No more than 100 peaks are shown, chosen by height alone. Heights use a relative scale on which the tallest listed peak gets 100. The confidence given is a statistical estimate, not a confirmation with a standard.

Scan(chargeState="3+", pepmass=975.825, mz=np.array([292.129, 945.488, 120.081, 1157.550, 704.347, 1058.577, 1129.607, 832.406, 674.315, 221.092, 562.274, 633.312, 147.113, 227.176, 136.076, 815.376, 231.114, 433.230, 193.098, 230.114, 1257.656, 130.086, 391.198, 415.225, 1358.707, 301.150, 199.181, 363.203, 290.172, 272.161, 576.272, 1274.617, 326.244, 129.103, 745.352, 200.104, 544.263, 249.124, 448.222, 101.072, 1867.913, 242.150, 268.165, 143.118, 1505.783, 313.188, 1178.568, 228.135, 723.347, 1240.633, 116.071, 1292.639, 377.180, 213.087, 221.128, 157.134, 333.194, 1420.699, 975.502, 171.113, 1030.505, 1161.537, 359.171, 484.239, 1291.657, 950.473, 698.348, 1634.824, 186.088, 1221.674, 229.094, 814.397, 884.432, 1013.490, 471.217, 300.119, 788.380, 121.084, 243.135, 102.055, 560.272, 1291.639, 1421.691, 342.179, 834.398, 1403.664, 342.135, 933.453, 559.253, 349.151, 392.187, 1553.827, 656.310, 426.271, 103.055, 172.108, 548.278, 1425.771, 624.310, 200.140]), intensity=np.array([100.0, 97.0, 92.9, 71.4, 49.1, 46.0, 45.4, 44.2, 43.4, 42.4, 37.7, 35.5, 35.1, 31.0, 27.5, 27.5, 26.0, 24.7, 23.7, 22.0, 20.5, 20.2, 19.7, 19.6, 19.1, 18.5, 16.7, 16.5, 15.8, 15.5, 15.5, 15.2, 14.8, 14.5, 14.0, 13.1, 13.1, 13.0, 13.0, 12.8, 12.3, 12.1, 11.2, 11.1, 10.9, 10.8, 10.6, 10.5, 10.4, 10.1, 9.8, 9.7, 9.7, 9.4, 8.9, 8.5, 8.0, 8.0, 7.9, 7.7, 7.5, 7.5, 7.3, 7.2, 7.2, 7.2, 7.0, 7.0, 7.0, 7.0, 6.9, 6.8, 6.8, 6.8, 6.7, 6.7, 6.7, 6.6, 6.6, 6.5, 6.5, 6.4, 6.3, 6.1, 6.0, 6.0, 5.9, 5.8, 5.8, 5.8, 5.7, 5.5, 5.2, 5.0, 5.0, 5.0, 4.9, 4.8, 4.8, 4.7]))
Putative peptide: GYAVGQFNLNNLEFTQAILQAAEE[+14.0157]E[+14.0157]K, fairly high, 90%
Modifications: methylation on E24 and methylation on E25
Chemical formula: C131H201N33O43
Explained intensity: 81%
Cleavages seen: 22 of 25
Protein's organism: Bacillus subtilis
Neutral mass: 2924.453 Da
Peak annotations:
101.072 imm. Q
102.055 imm. E
120.081 imm. F
121.084 imm. F iso1
129.103 y1-H2O
130.086 y1-NH3
136.076 imm. Y
143.118 AV-CO internal
147.113 y1
171.113 AV internal
172.108 QA-CO internal
186.088 GQ internal
193.098 a2
199.181 IL-CO internal
200.104 QA internal
200.140 NL-CO internal
221.092 b2
221.128 FT-CO internal
227.176 IL internal
228.135 NL internal
229.094 NN internal
230.114 TQ internal
231.114 FT-H2O internal
242.150 LQ internal
243.135 LE internal
249.124 FT internal
272.161 y2-H2O
290.172 y2
292.129 b3
301.150 TQA internal
313.188 QAI internal
342.179 NLN internal
359.171 FTQ-H2O internal
363.203 a4
377.180 FTQ internal
391.198 b4
415.225 y3-H2O
426.271 QAIL internal
433.230 y3
448.222 b5
471.217 NNLE internal
544.263 y4-H2O
559.253 b6-NH3
562.274 y4
576.272 b6
633.312 y5
704.347 y6
723.347 b7
814.397 y7-H2O
815.376 y7-NH3
832.406 y7
933.453 b9-NH3
945.488 y8
950.473 b9
1058.577 y9
1129.607 y10
1161.537 b11-NH3
1178.568 b11
1240.633 y11-NH3
1257.656 y11
1274.617 b12-NH3
1291.639 b12
1292.639 b12 iso1
1358.707 y12
1403.664 b13-NH3
1420.699 b13
1421.691 b13 iso1
1505.783 y13
1634.824 y14
1867.913 b17

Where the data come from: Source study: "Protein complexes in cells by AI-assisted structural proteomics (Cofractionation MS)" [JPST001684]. This sample is of Bacillus subtilis subsp. subtilis str. 168 origin. Recorded for this sample: strain: 168. The protein sample was treated with trypsin for digestion. What were the spectra measured on? Q Exactive.